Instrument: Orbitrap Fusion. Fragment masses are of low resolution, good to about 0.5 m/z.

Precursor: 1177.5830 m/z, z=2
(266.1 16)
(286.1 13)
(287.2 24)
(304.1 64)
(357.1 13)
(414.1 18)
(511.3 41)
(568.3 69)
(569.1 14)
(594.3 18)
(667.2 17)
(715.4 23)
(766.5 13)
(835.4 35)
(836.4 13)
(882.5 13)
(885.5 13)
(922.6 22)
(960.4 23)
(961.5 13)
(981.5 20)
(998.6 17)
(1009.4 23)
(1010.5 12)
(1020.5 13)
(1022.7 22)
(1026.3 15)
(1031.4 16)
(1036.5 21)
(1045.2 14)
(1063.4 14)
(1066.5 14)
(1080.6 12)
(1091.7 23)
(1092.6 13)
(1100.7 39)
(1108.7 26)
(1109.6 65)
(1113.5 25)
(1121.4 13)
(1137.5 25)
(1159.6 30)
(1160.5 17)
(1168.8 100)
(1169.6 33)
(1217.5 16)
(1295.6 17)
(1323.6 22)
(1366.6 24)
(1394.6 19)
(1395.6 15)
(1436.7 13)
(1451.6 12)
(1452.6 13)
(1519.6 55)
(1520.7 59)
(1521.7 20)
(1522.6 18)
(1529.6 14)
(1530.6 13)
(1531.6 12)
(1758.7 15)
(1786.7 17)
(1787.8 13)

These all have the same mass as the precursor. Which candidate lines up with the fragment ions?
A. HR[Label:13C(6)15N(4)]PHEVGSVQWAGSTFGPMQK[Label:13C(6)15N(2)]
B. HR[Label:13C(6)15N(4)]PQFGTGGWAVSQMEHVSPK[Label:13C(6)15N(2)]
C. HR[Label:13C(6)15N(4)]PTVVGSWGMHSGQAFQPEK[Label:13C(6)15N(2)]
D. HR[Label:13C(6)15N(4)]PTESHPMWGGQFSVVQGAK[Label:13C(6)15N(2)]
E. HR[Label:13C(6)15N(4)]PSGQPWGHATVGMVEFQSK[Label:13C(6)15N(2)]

The answer is A.

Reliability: confident
Explained peaks: 414.1 is y3, 511.3 is y4, 568.3 is y5, 715.4 is y6, 960.4 is y9, 1031.4 is y10, 1217.5 is y11, 304.1 is b2, 667.2 is b5, 1009.4 is b9, 1137.5 is b10, 1323.6 is b11, 1394.6 is b12, 1451.6 is b13, 1786.7 is b16, 922.6 is b17²⁺, 1036.5 is b19²⁺, 1100.7 is b20²⁺, 266.1 is y2-NH3, 835.4 is y16-H2O²⁺, 286.1 is b2-H2O, 287.2 is b2-NH3, 1520.7 is b14-H2O, 981.5 is a9, 1295.6 is a11, 766.5 is b6 or y14²⁺, 1168.8 is precursor-H2O²⁺, 569.1 is y5 13C, 961.5 is y9 13C, 1010.5 is b9 13C, 1395.6 is b12 13C, 1452.6 is b13 13C, 1787.8 is b16 13C